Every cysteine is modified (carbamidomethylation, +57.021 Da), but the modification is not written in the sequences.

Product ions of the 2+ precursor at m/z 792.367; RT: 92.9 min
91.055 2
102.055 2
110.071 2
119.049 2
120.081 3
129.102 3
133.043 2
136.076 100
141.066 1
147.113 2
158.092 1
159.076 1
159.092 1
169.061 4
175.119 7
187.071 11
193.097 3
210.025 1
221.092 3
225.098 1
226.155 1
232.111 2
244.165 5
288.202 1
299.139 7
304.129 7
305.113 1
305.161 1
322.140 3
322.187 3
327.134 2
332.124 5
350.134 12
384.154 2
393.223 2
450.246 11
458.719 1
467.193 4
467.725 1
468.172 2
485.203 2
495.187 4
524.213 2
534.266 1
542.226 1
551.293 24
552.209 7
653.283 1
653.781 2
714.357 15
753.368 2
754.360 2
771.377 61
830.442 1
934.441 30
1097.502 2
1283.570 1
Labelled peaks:
- y1 +R, 175.119
- y2 +F, 322.187
- y3 +A, 393.223
- y4 +G, 450.246
- y5 +T, 551.293
- y6 +Y, 714.357
- y7 +G, 771.377
- y8 +Y, 934.441
- y8²⁺, 467.725
- y9 +Y, 1097.502
- y1-NH3, 158.092
- y2-NH3, 305.161
- y5-NH3, 534.266
- y7-H2O, 753.368
- y8-H2O²⁺, 458.719
- int(TG-H2O), 141.066
- int(TG), 159.076
- int(YG-CO), 193.097
- int(YG), 221.092
- int(YY-CO), 299.139
- int(GYT-H2O), 304.129
- int(GYT), 322.140
- int(YY), 327.134
- int(YYG), 384.154
- int(YGYT), 485.203
- Imm-E, 102.055
- Imm-F, 120.081
- Imm-Y, 136.076
Leading candidate: SNERYYGYTGAFR (prob. 99%)
Mods: none
Molecular formula: C71H98N20O22
Calculated mass: 1582.7165 Da
Explained intensity: 78%
From protein: Lactotransferrin (LTF, P02788)

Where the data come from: Sample from Homo sapiens. The technique used to fragment the peptides was HCD.